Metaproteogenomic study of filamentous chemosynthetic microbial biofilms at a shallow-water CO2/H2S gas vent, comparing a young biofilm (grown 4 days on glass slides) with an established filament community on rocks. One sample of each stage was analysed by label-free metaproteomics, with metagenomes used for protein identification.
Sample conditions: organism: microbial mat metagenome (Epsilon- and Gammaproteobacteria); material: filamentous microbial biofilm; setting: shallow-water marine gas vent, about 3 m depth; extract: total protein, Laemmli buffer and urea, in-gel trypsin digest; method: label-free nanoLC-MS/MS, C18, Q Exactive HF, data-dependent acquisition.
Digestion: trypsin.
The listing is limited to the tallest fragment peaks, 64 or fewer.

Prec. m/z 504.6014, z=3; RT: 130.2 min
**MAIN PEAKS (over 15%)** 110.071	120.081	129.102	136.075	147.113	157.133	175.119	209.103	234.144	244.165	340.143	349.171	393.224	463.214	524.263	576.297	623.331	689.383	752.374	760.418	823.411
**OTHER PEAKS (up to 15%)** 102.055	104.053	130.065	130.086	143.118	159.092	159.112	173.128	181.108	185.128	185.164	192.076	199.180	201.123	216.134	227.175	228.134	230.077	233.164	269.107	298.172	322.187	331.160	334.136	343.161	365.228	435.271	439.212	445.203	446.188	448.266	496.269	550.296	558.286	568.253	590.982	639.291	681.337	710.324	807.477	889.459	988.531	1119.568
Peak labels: 102.055 [E immonium], 104.053 [M immonium], 110.071 [H immonium], 129.102 [y1-H2O], 130.086 [y1-NH3], 147.113 [y1], 157.133 [a2], 181.108 [int AH-CO], 185.128 [b2], 199.180 [int IL-CO], 209.103 [int AH], 216.134 [y2-H2O], 227.175 [int IL], 228.134 [int LN], 230.077 [int ND], 234.144 [y2], 269.107 [int HM], 322.187 [int IAH], 331.160 [y3-H2O], 340.143 [int AHM], 343.161 [int LND], 349.171 [y3], 365.228 [a4], 393.224 [b4], 439.212 [int AHMV], 445.203 [y4-H2O], 446.188 [y4-NH3], 463.214 [y4], 496.269 [a5], 524.263 [b5], 558.286 [y5-H2O], 576.297 [y5], 623.331 [b6], 689.383 [y6], 752.374 [b7], 760.418 [y7], 823.411 [b8], 889.459 [y8], 988.531 [y9], 1119.568 [y10]
First choice: AIAHMVEAILNDSK (99%)
Monoisotopic mass: 1510.7814 Da | Error: +0.7 ppm | Share of listed intensity explained: 73% | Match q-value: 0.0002 | Residues the ladder does not order: A1-I2, A3-H4